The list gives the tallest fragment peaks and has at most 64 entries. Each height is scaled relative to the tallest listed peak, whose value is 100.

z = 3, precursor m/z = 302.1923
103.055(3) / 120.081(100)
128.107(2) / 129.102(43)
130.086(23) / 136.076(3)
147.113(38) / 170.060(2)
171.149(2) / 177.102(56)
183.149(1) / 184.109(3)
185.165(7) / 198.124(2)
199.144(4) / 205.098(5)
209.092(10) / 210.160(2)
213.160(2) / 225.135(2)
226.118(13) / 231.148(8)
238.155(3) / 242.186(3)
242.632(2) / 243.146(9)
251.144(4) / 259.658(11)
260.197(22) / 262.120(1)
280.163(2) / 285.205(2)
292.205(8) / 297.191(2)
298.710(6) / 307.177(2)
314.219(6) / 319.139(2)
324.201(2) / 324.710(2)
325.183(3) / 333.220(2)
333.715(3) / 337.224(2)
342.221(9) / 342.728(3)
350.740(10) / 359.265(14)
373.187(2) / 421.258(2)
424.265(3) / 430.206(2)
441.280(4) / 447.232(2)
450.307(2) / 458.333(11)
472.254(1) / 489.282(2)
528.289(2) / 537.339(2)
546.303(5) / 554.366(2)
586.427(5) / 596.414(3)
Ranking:
1) GFNKVVLK - 98%
Mods: none
Chemical formula: C43H73N11O10
Precursor error: +1.0 ppm
Intensity explained: 73%
Cleavages seen: 6 of 7
Precursor neutral mass: 903.555 Da
Order not shown by the fragments: G1-F2
Fragment assignments: 120.08 -> imm(F), 177.10 -> a(2), 129.10 -> y(1)-H2O, 147.11 -> y(1), 130.09 -> y(1)-NH3, 260.20 -> y(2), 359.27 -> y(3), 458.33 -> y(4), 350.74 -> y(6)++, 243.15 -> NK internal, 185.17 -> VL-CO internal, 205.10 -> b(2), 546.30 -> b(5), 586.43 -> y(5), 441.28 -> NKVV internal, 199.14 -> VV internal, 242.19 -> y(2)-H2O, 213.16 -> VL internal, 171.15 -> VV-CO internal, 285.21 -> y(5)-NH3++, 489.28 -> FNKV internal, 319.14 -> b(3), 447.23 -> b(4), 528.29 -> b(5)-H2O, 430.21 -> b(4)-NH3, 262.12 -> FN internal

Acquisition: Biological source: Homo sapiens. Protein digestion was performed with trypsin. Fragmentation type: HCD.